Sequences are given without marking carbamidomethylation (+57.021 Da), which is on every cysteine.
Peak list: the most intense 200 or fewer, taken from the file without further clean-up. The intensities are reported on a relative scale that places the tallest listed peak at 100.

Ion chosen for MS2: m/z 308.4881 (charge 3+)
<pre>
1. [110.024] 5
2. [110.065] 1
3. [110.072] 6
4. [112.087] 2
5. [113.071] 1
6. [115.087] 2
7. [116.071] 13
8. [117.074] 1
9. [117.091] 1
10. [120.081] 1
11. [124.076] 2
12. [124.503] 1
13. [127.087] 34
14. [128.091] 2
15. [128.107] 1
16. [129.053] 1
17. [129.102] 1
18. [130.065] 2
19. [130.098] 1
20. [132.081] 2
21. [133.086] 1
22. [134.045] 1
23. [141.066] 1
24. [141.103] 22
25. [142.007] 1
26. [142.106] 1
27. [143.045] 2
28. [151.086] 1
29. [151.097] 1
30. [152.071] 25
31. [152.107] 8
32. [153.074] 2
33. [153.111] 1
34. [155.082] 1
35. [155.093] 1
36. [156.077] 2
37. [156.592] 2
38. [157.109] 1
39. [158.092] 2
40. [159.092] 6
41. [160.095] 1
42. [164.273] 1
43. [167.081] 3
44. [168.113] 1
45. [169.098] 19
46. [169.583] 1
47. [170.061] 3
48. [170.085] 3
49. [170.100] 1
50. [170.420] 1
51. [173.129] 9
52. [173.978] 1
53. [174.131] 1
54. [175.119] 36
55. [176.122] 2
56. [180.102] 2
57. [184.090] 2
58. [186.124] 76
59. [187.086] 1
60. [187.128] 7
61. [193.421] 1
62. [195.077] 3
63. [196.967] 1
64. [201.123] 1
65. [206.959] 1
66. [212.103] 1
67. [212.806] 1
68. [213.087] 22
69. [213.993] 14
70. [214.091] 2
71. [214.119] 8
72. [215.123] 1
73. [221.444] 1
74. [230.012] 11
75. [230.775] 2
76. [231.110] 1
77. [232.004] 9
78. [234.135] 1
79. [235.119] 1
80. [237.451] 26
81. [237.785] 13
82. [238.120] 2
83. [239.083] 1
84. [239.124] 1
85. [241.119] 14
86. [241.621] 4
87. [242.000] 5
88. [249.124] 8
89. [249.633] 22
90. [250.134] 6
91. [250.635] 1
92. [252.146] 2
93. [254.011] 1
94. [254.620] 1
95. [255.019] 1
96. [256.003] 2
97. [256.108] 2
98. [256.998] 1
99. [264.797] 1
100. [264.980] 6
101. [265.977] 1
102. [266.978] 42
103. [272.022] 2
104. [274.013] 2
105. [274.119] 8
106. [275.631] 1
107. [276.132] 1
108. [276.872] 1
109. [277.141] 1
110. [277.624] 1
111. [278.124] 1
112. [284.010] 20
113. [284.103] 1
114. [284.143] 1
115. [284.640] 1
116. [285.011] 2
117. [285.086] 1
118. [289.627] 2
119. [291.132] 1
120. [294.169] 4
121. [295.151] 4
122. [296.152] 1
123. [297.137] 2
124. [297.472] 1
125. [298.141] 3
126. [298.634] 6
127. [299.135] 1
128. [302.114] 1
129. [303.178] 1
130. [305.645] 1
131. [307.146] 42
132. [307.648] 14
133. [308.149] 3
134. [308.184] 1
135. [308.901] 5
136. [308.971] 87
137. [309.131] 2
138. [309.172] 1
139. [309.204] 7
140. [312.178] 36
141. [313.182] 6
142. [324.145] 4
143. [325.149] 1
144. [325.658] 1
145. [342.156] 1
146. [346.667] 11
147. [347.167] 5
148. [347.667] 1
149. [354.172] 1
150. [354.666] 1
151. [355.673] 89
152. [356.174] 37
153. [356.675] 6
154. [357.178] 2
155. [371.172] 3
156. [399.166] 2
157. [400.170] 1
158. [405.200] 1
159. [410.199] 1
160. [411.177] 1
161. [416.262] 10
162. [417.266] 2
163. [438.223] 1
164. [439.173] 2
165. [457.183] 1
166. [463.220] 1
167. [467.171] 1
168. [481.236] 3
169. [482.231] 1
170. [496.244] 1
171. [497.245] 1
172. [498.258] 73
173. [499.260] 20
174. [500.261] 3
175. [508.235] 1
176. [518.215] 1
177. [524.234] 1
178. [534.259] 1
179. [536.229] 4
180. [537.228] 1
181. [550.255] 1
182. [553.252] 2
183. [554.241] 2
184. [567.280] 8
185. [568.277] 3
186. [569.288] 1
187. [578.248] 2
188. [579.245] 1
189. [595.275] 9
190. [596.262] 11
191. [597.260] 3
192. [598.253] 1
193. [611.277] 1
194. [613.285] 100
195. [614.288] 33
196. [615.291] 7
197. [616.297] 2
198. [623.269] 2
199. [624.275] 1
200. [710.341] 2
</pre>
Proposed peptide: NVPN(+0.98)WHR
Reliability: confident
Monoisotopic mass: 922.4409 Da
Precursor mass error: +1.6 ppm
Explained intensity: 57%
Protein's organism: Homo sapiens
Neutral mass: 922.442 Da
Order not fixed by the main ion series: N1-V2
Fragment matches: y1 = 175.119 | y2 = 312.178 | y2^2+ = 156.592 | y3 = 498.258 | y3^2+ = 249.633 | y4 = 613.285 | y5 = 710.341 | y5^2+ = 355.673 | y5^3+ = 237.451 | b2 = 214.119 | y1-H2O = 157.109 | y1-NH3 = 158.092 | y2-H2O = 294.169 | y2-NH3 = 295.151 | y3-NH3 = 481.236 | y3-NH3^2+ = 241.119 | y4-H2O = 595.275 | y4-NH3 = 596.262 | y4-NH3^2+ = 298.634 | a2 = 186.124 | internal PN(+0.98) = 213.087 | internal N(+0.98)W-CO = 274.119 | internal WH-CO = 296.152 | internal N(+0.98)W = 302.114 | internal WH = 324.145 | internal PN(+0.98)W = 399.166 | internal N(+0.98)WH = 439.173 | internal PN(+0.98)WH = 536.229 | imm H = 110.072 | imm R-NH3 = 112.087 | imm W = 159.092 | imm W iso1 = 160.095 | y1 iso1 = 176.122 | a2 iso1 = 187.128 | internal PN(+0.98) iso1 = 214.091 | b2 iso1 = 215.123 | y5^3+ iso1 = 237.785 | y5^3+ iso2 = 238.120 | y3-NH3^2+ iso1 = 241.621 | y3^2+ iso1 = 250.134 | y3^2+ iso2 = 250.635 | y4-NH3^2+ iso1 = 299.135 | y2 iso1 = 313.182 | internal WH iso1 = 325.149 | y5^2+ iso1 = 356.174 | y5^2+ iso2 = 356.675 | y5^2+ iso3 = 357.178 | internal PN(+0.98)W iso1 = 400.170 | y3 iso1 = 499.260 | y3 iso2 = 500.261 | internal PN(+0.98)WH iso1 = 537.228 | y4-NH3 iso1 = 597.260 | y4 iso1 = 614.288 | y4 iso2 = 615.291 | y4 iso3 = 616.297

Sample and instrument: Organism(s): Homo sapiens. Protein cleavage by trypsin. These are HCD spectra.